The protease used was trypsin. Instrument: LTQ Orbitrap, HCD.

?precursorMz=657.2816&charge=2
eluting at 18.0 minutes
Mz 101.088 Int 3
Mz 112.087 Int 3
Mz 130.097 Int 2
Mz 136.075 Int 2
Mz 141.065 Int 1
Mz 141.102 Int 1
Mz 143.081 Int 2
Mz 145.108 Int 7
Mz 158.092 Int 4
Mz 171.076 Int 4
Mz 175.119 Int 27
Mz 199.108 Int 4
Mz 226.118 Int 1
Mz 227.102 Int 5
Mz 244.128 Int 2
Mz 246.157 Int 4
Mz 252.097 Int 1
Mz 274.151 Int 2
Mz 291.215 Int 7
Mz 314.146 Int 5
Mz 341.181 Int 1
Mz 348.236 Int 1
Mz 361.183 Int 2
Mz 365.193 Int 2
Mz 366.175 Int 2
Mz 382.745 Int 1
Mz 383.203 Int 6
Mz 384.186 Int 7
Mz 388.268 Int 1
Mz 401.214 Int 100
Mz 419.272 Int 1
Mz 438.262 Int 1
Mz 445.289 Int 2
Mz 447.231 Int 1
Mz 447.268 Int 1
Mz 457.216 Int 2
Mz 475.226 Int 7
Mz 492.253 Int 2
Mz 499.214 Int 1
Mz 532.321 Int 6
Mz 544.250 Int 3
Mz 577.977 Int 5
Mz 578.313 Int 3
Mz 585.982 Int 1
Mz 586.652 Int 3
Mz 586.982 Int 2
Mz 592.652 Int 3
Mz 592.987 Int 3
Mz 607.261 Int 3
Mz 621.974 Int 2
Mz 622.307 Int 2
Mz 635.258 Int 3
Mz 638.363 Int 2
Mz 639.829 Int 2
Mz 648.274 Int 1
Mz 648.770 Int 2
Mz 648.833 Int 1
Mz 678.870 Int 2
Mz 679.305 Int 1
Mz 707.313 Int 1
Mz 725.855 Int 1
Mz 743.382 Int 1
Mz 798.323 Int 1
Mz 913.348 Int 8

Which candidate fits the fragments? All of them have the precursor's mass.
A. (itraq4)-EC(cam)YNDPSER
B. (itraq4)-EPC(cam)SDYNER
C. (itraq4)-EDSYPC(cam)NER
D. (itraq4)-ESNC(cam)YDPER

Answer: D
The number of matched b and y ions is 2 for A, 2 for B, 2 for C and 9 for D.

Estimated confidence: 99%
Annotated peaks: {"112.087": "imm. R-NH3", "136.075": "imm. Y", "145.108": "cleaved tag", "158.092": "y(1)-NH3", "175.119": "y(1)", "199.108": "int PE-CO", "227.102": "int PE", "246.157": "a(1)", "274.151": "b(1)", "361.183": "b(2)", "383.203": "y(3)-H2O", "384.186": "y(3)-NH3", "401.214": "y(3)", "447.231": "a(3)", "457.216": "b(3)-H2O", "475.226": "b(3)", "499.214": "y(4)-NH3", "607.261": "a(4)", "635.258": "b(4)", "648.274": "parent-H2O(2+)", "648.770": "parent-NH3(2+)", "679.305": "y(5)", "798.323": "b(5)", "913.348": "b(6)"}